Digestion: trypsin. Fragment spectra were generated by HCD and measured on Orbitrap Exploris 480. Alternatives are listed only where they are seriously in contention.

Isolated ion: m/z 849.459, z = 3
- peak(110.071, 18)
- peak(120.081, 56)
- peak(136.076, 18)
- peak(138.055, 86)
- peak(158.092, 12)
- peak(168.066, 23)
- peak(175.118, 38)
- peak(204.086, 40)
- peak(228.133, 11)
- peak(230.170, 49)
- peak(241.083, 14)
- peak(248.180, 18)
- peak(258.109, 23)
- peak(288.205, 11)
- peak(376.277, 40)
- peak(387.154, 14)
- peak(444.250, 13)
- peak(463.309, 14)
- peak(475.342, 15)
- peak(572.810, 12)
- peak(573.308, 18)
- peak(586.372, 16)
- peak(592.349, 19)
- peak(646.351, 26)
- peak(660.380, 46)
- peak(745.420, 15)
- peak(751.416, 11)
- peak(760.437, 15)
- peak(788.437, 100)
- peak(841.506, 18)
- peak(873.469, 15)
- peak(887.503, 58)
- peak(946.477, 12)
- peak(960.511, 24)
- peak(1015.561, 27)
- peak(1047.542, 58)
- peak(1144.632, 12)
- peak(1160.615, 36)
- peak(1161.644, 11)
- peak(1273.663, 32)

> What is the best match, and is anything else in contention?
[+229.1629]-TLSEQVQEELLSSQVTQELR [probable]

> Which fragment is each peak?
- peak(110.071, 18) ?
- peak(120.081, 56) ?
- peak(136.076, 18) ?
- peak(138.055, 86) ?
- peak(158.092, 12) y1-NH3
- peak(168.066, 23) ?
- peak(175.118, 38) y1
- peak(204.086, 40) ?
- peak(228.133, 11) internal-QV
- peak(230.170, 49) cleaved tag
- peak(241.083, 14) ?
- peak(248.180, 18) ?
- peak(258.109, 23) internal-EQ
- peak(288.205, 11) y2
- peak(376.277, 40) ?
- peak(387.154, 14) internal-QEE
- peak(444.250, 13) ?
- peak(463.309, 14) ?
- peak(475.342, 15) ?
- peak(572.810, 12) ?
- peak(573.308, 18) ?
- peak(586.372, 16) ?
- peak(592.349, 19) ?
- peak(646.351, 26) y5
- peak(660.380, 46) b4
- peak(745.420, 15) y6
- peak(751.416, 11) ?
- peak(760.437, 15) a5
- peak(788.437, 100) b5
- peak(841.506, 18) ?
- peak(873.469, 15) y7
- peak(887.503, 58) b6
- peak(946.477, 12) ?
- peak(960.511, 24) y8
- peak(1015.561, 27) b7
- peak(1047.542, 58) y9
- peak(1144.632, 12) ?
- peak(1160.615, 36) y10
- peak(1161.644, 11) ?
- peak(1273.663, 32) b9